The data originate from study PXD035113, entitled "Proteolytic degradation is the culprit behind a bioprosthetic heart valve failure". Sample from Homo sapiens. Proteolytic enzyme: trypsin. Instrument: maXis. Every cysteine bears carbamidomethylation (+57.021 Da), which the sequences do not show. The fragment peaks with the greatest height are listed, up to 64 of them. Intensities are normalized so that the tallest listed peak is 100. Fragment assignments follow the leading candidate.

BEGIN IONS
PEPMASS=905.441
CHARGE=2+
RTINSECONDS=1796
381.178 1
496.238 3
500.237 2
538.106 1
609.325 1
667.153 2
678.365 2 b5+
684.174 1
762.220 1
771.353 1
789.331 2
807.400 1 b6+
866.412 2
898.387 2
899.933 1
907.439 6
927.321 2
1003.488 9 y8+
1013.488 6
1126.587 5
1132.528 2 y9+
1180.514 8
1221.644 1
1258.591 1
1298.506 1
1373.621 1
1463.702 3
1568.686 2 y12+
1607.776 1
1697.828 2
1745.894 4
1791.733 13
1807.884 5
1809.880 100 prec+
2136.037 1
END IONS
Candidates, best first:
* LKSW(ox)FEPLVEDM(ox)QR (confidence 0.30)
* LKSW(ox)FEP(ox)LVEDMQR (confidence 0.05)
Positional isomers that this scan does not fully resolve.
Measured neutral mass: 1808.867 Da